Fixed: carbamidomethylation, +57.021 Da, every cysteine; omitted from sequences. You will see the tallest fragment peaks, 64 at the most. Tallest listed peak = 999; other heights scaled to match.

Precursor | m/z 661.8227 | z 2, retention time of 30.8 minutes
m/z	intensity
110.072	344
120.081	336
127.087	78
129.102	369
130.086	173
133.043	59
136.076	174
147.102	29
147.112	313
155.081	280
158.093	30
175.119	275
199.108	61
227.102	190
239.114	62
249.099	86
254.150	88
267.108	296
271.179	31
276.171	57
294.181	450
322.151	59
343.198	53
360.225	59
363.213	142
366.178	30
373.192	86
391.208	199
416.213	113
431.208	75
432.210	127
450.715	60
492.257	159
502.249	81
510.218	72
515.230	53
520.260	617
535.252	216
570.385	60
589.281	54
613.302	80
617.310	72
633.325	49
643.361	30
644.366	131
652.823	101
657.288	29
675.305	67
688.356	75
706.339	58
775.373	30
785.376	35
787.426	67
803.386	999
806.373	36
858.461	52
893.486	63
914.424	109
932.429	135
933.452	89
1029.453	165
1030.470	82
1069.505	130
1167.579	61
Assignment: PGVHEPGEPEFK
Chance of being right: 0.99
Monoisotopic mass: 1321.6303 Da
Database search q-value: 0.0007
Marked peaks: imm(H) = 110.072, imm(F) = 120.081, a2 = 127.087, y1-H2O = 129.102, y1-NH3 = 130.086, y1 = 147.112, b2 = 155.081, internal EP-CO = 199.108, internal EP = 227.102, internal HE-CO = 239.114, internal HE-H2O = 249.099, b3 = 254.150, internal HE = 267.108, y2-H2O = 276.171, y2 = 294.181, a4 = 363.213, internal VHE = 366.178, b4-H2O = 373.192, b4 = 391.208, b9(2+) = 450.715, a5 = 492.257, b5-H2O = 502.249, internal PGEPE = 510.218, b10(2+) = 515.230, b5 = 520.260, y9(2+) = 535.252, y11(2+) = 613.302, b6 = 617.310, precursor-H2O(2+) = 652.823, internal PGEPEF = 657.288, y6 = 706.339, y7-H2O = 785.376, y7 = 803.386, y8-H2O = 914.424, y8 = 932.429, b10 = 1029.453, y9 = 1069.505

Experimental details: Organism of origin: Homo sapiens. Conditions of this sample: material: tumor tissue; clinical group: adamantinomatous craniopharyngioma. Digestion was done with trypsin. Fragmentation: HCD; instrument: Q Exactive Plus.